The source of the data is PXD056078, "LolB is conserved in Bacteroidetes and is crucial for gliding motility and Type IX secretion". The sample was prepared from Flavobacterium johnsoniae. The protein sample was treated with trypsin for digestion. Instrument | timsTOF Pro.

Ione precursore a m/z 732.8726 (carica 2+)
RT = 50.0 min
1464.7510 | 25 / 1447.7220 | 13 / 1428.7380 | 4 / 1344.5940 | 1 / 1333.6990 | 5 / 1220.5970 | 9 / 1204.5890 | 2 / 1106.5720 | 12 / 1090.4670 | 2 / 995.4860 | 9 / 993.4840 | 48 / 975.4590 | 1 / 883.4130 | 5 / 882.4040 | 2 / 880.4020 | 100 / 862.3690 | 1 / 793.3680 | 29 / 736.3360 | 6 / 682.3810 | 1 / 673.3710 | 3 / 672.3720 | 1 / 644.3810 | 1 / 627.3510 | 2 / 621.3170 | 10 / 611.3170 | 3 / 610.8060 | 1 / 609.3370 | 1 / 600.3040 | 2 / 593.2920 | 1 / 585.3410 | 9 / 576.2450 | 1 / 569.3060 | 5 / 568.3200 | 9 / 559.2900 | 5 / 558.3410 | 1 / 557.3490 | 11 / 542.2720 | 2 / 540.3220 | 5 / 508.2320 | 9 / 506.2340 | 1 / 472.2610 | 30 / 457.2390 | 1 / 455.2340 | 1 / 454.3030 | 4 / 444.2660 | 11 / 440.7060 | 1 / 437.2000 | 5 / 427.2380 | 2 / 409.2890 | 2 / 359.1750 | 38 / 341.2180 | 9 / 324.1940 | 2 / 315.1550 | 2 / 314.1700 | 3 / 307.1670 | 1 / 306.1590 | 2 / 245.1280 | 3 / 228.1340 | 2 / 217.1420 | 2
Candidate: MLNLISGDIAMMR, near certain
Monoisotopic mass: 1463.7299 Da
Intensity explained: 77%
Cleavages seen: 11 of 12
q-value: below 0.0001
Protein match: DUF306 domain-containing protein (Fjoh_4760, A5FAL0)
Position in protein: 129-141
Protein's organism: Flavobacterium johnsoniae
Residues the ladder does not order: M12-R13
Marked peaks: 228.1340 LN internal; 245.1280 b2; 306.1590 y2; 341.2180 LNL internal; 359.1750 b3; 437.2000 y3; 440.7060 y8^2; 444.2660 a4; 454.3030 LNLI internal; 455.2340 b4-17; 472.2610 b4; 508.2320 y4; 557.3490 a5; 568.3200 b5-17; 585.3410 b5; 610.8060 y11^2; 621.3170 y5; 644.3810 a6; 672.3720 b6; 736.3360 y6; 793.3680 y7; 880.4020 y8; 975.4590 y9-18; 993.4840 y9; 1106.5720 y10; 1220.5970 y11; 1333.6990 y12